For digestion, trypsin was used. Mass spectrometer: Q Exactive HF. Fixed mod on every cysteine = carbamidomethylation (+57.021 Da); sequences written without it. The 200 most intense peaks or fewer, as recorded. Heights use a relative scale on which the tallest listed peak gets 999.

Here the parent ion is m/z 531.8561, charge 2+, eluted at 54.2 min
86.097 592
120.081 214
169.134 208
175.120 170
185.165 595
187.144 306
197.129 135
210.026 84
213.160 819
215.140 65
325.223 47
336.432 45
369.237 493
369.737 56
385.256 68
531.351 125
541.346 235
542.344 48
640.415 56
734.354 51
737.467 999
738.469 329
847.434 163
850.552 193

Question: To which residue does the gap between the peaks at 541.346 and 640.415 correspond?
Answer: For a gap of 99.069, the match is valine (V), with residue mass 99.068.

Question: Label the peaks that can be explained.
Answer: [(175.120, "y1"), (385.256, "y3"), (541.346, "y5"), (640.415, "y6"), (737.467, "y7"), (369.237, "y7++"), (850.552, "y8"), (213.160, "b2"), (185.165, "a2"), (169.134, "PV-CO internal"), (197.129, "PV internal"), (86.097, "immonium L/I"), (369.737, "y7++ M+1"), (542.344, "y5 M+1"), (738.469, "y7 M+1")]

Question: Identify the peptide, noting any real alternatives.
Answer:
  IVLPVGVPIR [99%]

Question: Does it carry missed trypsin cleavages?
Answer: No site was missed.

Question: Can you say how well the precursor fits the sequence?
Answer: Since the calculated m/z is 531.8553, the error works out to +1.5 ppm.